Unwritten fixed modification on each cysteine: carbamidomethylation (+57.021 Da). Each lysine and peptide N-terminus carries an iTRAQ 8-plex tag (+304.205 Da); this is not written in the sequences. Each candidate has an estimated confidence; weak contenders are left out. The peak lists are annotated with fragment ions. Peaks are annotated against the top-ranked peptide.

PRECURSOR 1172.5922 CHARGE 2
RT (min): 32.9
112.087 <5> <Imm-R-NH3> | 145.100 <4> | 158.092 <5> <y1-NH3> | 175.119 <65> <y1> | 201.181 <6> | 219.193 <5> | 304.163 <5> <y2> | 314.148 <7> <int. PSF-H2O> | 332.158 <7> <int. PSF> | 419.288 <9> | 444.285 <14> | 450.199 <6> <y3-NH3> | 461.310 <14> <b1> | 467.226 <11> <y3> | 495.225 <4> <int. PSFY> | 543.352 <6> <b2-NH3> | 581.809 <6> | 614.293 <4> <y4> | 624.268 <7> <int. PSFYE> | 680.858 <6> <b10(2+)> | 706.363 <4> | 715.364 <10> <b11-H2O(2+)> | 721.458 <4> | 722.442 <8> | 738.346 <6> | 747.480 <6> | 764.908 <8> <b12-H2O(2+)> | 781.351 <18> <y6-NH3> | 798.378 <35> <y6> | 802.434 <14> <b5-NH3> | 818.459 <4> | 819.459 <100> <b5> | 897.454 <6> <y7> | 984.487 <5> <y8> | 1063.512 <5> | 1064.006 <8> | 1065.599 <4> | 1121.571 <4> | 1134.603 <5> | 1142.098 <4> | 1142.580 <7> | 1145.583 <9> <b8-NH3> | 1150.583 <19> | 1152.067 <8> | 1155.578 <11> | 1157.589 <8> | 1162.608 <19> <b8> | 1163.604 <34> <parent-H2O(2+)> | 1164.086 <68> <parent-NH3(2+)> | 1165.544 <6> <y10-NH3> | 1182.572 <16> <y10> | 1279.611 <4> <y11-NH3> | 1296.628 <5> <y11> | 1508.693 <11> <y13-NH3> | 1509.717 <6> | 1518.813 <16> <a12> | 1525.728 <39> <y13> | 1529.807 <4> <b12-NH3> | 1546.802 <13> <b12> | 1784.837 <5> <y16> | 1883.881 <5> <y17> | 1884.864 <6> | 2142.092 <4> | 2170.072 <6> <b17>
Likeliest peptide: RVSGDQTNPTSVPSFYER 99%
Monoisotopic mass: 2343.1762 Da
Precursor mass error: -2.7 ppm
Cleavages seen: 12 of 17
Neutral mass: 2343.170 Da

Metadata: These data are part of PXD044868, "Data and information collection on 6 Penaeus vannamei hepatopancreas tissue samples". The sample analysed here came from Penaeus vannamei. Conditions of this sample: material: hepatopancreas; treatment: white spot syndrome virus infection; time: 12 h post infection. The peptides come from proteins digested with trypsin. Which instrument? Q Exactive HF.